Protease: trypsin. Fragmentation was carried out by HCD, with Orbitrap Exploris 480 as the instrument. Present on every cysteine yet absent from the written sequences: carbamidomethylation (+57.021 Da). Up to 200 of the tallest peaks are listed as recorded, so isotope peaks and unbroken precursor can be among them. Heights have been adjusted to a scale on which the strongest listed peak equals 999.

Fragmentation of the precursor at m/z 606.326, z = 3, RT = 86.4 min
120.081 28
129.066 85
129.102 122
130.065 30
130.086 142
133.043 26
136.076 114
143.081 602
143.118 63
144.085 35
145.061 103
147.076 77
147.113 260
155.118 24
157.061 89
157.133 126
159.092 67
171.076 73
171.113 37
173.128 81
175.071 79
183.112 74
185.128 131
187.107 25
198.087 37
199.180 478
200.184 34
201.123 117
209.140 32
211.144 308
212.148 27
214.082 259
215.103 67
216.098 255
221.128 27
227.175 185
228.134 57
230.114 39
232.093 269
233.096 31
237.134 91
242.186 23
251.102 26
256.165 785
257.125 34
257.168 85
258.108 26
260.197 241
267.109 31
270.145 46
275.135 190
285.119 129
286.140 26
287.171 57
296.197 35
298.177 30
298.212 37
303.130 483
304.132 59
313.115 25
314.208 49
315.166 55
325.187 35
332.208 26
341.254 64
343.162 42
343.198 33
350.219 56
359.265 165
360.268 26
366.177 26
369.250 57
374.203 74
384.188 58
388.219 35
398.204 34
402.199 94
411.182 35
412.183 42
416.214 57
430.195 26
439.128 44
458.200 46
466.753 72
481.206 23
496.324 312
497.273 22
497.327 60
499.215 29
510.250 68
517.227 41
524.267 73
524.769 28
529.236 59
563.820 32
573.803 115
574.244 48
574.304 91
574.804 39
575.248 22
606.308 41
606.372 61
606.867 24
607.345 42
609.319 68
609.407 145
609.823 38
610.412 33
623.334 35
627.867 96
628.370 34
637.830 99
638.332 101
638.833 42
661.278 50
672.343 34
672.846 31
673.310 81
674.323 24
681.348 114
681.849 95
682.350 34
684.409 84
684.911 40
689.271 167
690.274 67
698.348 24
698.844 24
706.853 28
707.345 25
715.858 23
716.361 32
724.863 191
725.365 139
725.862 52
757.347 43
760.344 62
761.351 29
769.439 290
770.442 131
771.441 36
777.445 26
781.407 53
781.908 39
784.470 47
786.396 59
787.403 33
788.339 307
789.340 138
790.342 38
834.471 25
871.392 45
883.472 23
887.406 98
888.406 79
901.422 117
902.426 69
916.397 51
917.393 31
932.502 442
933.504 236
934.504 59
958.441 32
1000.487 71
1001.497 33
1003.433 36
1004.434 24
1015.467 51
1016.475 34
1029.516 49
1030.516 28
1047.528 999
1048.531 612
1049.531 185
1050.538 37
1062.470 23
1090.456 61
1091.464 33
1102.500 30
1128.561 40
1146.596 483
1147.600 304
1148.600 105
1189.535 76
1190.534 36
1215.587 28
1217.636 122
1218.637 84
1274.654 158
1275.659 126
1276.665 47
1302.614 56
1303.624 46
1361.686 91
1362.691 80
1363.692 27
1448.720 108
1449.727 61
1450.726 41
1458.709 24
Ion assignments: internal GA = 129.066, y1-H2O = 129.102, y1-NH3 = 130.086, Imm-C(cam) = 133.043, Imm-Y = 136.076, b2 = 143.081, internal AV-CO = 143.118, b2 isotope = 144.085, internal SG = 145.061, internal SS-CO = 147.076, y1 = 147.113, internal SS-H2O = 157.061, internal AL-CO = 157.133, internal AV = 171.113, internal LS-CO = 173.128, internal SS = 175.071, internal LS-H2O = 183.112, internal AL = 185.128, internal VD-CO = 187.107, internal SGA-H2O = 198.087, internal LL-CO = 199.180, internal LL-CO isotope = 200.184, internal LS = 201.123, internal HV-CO = 209.140, internal SSG-H2O = 214.082, internal VD = 215.103, internal SGA = 216.098, internal LL = 227.175, internal GAV = 228.134, internal SSG = 232.093, internal SSG isotope = 233.096, internal HV = 237.134, y2-H2O = 242.186, b3 = 256.165, b3 isotope = 257.168, y2 = 260.197, internal AVD = 286.140, internal LLS-H2O = 296.197, internal ALL = 298.212, internal SSGA = 303.130, internal SSGA isotope = 304.132, internal LLS = 314.208, internal SGAV = 315.166, y3-H2O = 341.254, internal GAVD = 343.162, internal LHV = 350.219, y3 = 359.265, y3 isotope = 360.268, b4 = 369.250, internal CLH = 411.182, internal DYC = 439.128, y7++ = 466.753, y4 = 496.324, y4 isotope = 497.327, internal CLHV = 510.250, y8++ = 524.267, y8++ isotope = 524.769, y9++ = 573.803, internal YCLH = 574.244, y9++ isotope = 574.304, y9++ 2nd isotope = 574.804, internal YCLH isotope = 575.248, y10++ = 609.319, y5 = 609.407, y10++ isotope = 609.823, y5 isotope = 610.412, y11++ = 637.830, y11++ isotope = 638.332, y11++ 2nd isotope = 638.833, y12-H2O++ = 672.343, y12-H2O++ isotope = 672.846, y12++ = 681.348, y12++ isotope = 681.849, y12++ 2nd isotope = 682.350, y13-H2O++ = 715.858, y13-H2O++ isotope = 716.361, y13++ = 724.863, y13++ isotope = 725.365, y13++ 2nd isotope = 725.862, y6 = 769.439, y6 isotope = 770.442, y6 2nd isotope = 771.441, y14++ = 781.407, y14++ isotope = 781.908, y7 = 932.502, y7 isotope = 933.504, y7 2nd isotope = 934.504, y8-H2O = 1029.516, y8-H2O isotope = 1030.516, y8 = 1047.528, y8 isotope = 1048.531, y8 2nd isotope = 1049.531, y8 3rd isotope = 1050.538, y9 = 1146.596, y9 isotope = 1147.600, y9 2nd isotope = 1148.600, y10 = 1217.636, y10 isotope = 1218.637, y11 = 1274.654, y11 isotope = 1275.659, y11 2nd isotope = 1276.665, y12 = 1361.686, y12 isotope = 1362.691, y12 2nd isotope = 1363.692, y13 = 1448.720, y13 isotope = 1449.727, y13 2nd isotope = 1450.726, b14 = 1458.709
Best match: AALLSSGAVDYCLHVLK, probability 0.99
Modifications: only the fixed ones
Molecular formula: C81H133N21O24S
Cleavages seen: 15 of 16
Termini: one end was not made by the enzyme